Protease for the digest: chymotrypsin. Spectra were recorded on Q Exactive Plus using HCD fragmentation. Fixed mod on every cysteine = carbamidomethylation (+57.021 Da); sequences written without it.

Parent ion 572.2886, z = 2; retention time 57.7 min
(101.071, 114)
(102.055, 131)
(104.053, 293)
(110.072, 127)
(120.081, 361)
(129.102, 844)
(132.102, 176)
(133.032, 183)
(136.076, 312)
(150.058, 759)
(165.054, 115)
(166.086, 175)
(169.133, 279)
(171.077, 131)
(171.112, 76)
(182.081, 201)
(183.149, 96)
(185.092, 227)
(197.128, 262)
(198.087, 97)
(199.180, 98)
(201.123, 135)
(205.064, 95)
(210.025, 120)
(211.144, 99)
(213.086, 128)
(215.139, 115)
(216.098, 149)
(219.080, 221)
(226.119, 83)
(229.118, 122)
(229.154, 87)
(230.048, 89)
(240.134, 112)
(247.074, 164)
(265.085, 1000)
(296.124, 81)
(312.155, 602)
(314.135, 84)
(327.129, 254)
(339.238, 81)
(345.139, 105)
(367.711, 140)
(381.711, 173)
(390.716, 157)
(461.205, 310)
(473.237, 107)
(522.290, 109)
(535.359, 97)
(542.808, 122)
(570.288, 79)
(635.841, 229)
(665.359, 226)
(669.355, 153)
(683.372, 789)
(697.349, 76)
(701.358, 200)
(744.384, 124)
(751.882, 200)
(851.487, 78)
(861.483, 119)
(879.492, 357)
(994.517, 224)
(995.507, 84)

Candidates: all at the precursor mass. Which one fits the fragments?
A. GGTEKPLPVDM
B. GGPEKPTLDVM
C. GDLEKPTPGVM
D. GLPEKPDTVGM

A, peptide GGTEKPLPVDM. b and y ions matched in the spectrum: 11 for A, 3 for B, 2 for C and 3 for D.

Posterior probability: 99%
Identified fragments:
102.055 → imm E
104.053 → imm M
150.058 → y1
169.133 → internal PV-CO
183.149 → internal PL-CO
197.128 → internal PV
198.087 → b3-H2O
211.144 → internal PL
216.098 → b3
247.074 → y2-H2O
265.085 → y2
312.155 → internal PVD
327.129 → b4-H2O
339.238 → internal KPL
345.139 → b4
381.711 → b8-H2O^2
390.716 → b8^2
461.205 → y4
473.237 → b5
522.290 → internal PLPVD
570.288 → b6
665.359 → b7-H2O
683.372 → b7
861.483 → b9-H2O
879.492 → b9
994.517 → b10